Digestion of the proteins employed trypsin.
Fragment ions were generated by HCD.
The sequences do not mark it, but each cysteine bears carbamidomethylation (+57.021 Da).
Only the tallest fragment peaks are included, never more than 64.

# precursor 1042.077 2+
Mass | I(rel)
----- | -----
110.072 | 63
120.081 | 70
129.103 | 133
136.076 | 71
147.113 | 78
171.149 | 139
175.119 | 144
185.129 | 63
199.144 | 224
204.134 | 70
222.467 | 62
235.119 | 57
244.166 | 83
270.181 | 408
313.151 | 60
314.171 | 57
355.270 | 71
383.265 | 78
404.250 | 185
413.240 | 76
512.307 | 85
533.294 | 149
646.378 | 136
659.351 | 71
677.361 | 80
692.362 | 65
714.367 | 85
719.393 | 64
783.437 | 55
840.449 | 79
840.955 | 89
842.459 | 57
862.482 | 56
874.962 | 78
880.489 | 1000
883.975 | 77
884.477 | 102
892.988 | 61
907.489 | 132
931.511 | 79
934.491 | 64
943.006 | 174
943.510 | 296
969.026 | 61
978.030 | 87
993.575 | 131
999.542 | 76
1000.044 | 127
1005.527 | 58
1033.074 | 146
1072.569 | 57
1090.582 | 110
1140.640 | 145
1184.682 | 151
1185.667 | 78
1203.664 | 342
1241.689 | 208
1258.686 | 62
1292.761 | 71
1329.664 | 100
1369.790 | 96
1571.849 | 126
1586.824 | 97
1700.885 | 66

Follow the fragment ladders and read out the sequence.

Precursor record: m/z 1042.077 | charge 2+ | neutral mass 2082.139 Da.

y ions in order from the C-terminus, measured from water plus a proton (19.018):
y1 147.113: +128.095 = K
y2 204.134: +57.021 = G
y4 404.250: +200.116 = perhaps L/I + S, or T + V (order unknown)
y5 533.294: +129.044 = E
y6 646.378: +113.084 = L/I
y7 783.437: +137.059 = H
y8 880.489: +97.052 = P
y9 993.575: +113.086 = L/I
y10 1140.640: +147.065 = F
y11 1241.689: +101.049 = T
y12 1369.790: +128.101 = K
y14 1571.849: +202.059 = perhaps A + M, or D + S (order unknown)
y15 1700.885: +129.036 = E
Mass difference, last y ion to MH+: 382.26 = a gap, not read here

In the b series, reading runs from the N-terminus and begins at a proton (1.007):
b2 199.144: +198.137 = tentatively V + V
b3 270.181: +71.037 = A
b4 383.265: +113.084 = L/I
b5 512.307: +129.042 = E
b7 714.367: +202.060 = perhaps A + M, or D + S (order unknown)
b8 842.459: +128.092 = K
b9 943.510: +101.051 = T
b10 1090.582: +147.072 = F
b11 1203.664: +113.082 = L/I

That gives <198.137>ALE<202.060>KTFLPHLE<200.116>GK; these steps do not settle the rest. Each L may be isoleucine.

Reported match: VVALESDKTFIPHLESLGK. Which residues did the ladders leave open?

Gap 198.137 -> VV (198.137)
Gap 202.060 -> SD (202.059)
Gap 200.116 -> SL (200.116)
The peptide's calculated mass is 2082.136 Da.

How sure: 0.99
Matched peaks:
mz,ion
880.489,y8
270.181,b3
1203.664,b11
943.510,b9
199.144,b2
1241.689,y11
404.250,y4
943.006,y17²⁺
533.294,y5
1033.074,parent-H2O²⁺
1140.640,y10
171.149,a2
646.378,y6
129.103,y1-H2O
907.489,y16²⁺
993.575,y9
1571.849,y14
1090.582,b10
884.477,b16²⁺ iso1
1369.790,y12
840.955,b15²⁺ iso1
714.367,b7
512.307,b5
677.361,int PHLESL
840.449,b15²⁺
931.511,b17-H2O²⁺
147.113,y1
383.265,b4
874.962,b16-H2O²⁺
883.975,b16²⁺
413.240,int VALE
355.270,a4
120.081,imm(F)
204.134,y2
1700.885,y15
719.393,b13²⁺
934.491,y17-NH3²⁺
185.129,int AL
110.072,imm(H)
969.026,b18²⁺
235.119,int PH
1072.569,b10-H2O
314.171,int ALE
842.459,b8
862.482,y8-H2O
783.437,y7